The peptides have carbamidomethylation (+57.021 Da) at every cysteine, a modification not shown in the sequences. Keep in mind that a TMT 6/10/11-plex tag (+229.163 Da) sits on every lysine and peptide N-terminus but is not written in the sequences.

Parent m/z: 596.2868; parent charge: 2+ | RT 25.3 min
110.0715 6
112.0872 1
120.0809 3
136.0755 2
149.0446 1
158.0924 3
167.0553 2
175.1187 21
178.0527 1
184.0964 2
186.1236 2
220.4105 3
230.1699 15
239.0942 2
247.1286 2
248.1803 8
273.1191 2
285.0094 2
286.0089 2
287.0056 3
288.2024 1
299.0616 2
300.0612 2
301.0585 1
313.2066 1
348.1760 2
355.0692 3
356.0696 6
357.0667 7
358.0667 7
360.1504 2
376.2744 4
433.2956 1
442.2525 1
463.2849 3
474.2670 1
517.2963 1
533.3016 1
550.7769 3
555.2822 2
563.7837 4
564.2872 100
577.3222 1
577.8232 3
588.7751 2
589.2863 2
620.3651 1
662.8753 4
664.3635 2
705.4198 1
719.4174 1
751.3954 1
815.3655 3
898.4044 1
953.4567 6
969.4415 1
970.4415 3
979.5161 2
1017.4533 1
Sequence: M(+15.99)GFFSSDR 90%
Elemental formula: C49[13C]4H79N12[15N]O16S | Theoretical neutral mass: 1190.5593 Da | Intensity explained: 58% | Protein: Alpha-1,4 glucan phosphorylase (DQK91_00720, A0A6P1ZKK9) | Protein positions: 821-828 | Species: Oceanidesulfovibrio marinus | Precursor neutral mass: 1190.559 Da
Peaks accounted for:
175.1187 y1+
815.3655 y7+
1017.4533 b7+
158.0924 y1-NH3+
273.1191 y2-NH3+
360.1504 y3-NH3+
517.2963 b3-CH4SO+
664.3635 b4-CH4SO+
751.3954 b5-CH4SO+
953.4567 b7-CH4SO+
564.2872 precursor-CH4SO++
112.0872 immonium R-NH3
120.0809 immonium F
230.1699 intact tag

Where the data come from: The sample was taken from Oceanidesulfovibrio marinus. Sample conditions: run type: fraction series; strain: CS1; material: cells. Digestion enzyme: trypsin. These are HCD spectra acquired on Q Exactive Plus.